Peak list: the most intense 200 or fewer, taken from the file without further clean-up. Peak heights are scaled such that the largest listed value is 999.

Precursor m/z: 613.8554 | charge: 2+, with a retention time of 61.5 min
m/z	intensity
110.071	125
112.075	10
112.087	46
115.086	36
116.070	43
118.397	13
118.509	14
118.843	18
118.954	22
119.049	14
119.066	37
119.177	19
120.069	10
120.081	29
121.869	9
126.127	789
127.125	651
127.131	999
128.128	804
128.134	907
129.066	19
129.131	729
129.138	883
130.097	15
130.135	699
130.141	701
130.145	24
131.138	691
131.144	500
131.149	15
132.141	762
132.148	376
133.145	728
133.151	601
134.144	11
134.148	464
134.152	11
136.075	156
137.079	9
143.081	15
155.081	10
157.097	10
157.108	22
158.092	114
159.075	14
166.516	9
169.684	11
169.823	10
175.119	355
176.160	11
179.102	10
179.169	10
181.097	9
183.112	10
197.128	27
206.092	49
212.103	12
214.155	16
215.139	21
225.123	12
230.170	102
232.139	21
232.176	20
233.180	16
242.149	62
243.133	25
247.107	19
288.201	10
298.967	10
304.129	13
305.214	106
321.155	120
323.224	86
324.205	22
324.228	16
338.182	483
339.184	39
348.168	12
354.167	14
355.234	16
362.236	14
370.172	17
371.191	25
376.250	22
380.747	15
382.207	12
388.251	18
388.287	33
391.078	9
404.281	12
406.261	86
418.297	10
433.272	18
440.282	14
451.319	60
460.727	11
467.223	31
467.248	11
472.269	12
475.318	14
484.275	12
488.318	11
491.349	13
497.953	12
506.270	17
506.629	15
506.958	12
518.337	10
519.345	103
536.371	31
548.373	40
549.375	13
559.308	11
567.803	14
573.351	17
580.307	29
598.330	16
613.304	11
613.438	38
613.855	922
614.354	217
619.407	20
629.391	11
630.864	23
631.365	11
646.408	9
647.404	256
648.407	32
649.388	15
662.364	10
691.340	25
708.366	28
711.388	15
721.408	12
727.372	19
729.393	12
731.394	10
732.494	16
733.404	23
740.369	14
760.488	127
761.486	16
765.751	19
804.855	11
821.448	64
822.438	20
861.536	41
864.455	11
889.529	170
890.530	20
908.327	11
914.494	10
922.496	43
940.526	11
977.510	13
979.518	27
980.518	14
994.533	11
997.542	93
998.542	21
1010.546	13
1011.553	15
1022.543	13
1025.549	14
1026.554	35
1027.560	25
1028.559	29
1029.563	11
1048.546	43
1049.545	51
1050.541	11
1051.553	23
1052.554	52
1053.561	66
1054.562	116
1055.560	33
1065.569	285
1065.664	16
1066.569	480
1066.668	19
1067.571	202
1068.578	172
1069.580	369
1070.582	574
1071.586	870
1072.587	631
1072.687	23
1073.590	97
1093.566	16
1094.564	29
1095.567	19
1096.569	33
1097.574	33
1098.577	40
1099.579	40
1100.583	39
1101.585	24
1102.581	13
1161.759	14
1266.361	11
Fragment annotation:
127.131	reporter ion
613.855	precursor++
128.134	reporter ion
129.138	reporter ion
128.128	reporter ion
126.127	reporter ion
132.141	reporter ion
129.131	reporter ion
133.145	reporter ion
130.141	reporter ion
130.135	reporter ion
131.138	reporter ion
127.125	reporter ion
133.151	reporter ion
131.144	reporter ion
338.182	y2
134.148	reporter ion
132.148	reporter ion
175.119	y1
647.404	b3
614.354	precursor++ 13C
889.529	b5
136.075	imm Y
760.488	b4
321.155	y2-NH3
158.092	y1-NH3
305.214	whole tag
519.345	b2
406.261	b1
821.448	y6
112.087	imm R-NH3
861.536	a5
339.184	y2 13C
648.407	b3 13C
467.223	y3
580.307	y4
708.366	y5
691.340	y5-NH3
371.191	QLE internal
130.145	reporter ion
157.108	y1-H2O
890.530	b5 13C
619.407	a3
355.234	LQL internal
732.494	a4
761.486	b4 13C
131.149	reporter ion
491.349	a2
484.275	LQLE internal
134.144	reporter ion
134.152	reporter ion
629.391	b3-H2O
137.079	imm Y 13C
Top hit: (tmtpro)-TLQLEYR
Confidence in the match: 99%
Mods: a TMTpro tag on the N-terminus; Elemental formula: C49[13C]7H92N12[15N]2O16; Monoisotopic mass: 1225.6991 Da; Share of listed intensity explained: 69%; Bond coverage: 6 of 6; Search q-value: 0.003; Source protein: Copine-1 (CPNE1, Q99829); Location: 61-67; Protein's organism: Homo sapiens; Observed mass: 1225.696 Da; Order taken from the database: none

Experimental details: Biological source: Homo sapiens. Proteolytic enzyme: trypsin. These are HCD spectra acquired on Orbitrap Exploris 480.